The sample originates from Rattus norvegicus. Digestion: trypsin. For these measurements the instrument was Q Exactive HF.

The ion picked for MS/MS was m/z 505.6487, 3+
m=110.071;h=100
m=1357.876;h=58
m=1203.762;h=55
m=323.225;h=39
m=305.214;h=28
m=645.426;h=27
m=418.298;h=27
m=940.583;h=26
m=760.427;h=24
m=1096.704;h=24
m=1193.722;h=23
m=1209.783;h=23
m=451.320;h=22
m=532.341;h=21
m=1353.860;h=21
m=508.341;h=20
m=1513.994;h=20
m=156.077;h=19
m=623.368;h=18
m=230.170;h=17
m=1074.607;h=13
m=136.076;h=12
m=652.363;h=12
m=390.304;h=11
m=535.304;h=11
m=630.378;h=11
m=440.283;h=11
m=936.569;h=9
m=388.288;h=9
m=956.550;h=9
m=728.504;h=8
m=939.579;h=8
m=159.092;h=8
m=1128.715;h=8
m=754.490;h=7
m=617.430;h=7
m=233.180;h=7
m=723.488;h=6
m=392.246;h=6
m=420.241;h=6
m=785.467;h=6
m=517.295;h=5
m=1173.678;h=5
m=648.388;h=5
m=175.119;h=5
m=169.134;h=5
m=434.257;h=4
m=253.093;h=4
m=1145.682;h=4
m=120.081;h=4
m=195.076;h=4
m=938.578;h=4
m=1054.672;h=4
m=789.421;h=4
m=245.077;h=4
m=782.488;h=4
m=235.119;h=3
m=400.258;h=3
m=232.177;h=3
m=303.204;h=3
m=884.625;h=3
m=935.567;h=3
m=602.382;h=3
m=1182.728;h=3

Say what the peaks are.
imm H at 110.07 | y3^2 at 303.20 | tag ion at 305.21 | a1 at 390.30 | b1 at 418.30 | y1 at 451.32 | y2 at 508.34 | b2 at 532.34 | a3 at 617.43 | b3 at 645.43 | a4 at 754.49 | b4 at 782.49

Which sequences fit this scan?
(tmtpro)-LNLHQPGK(tmtpro)
Est. probability: 99%
Also possible: none in contention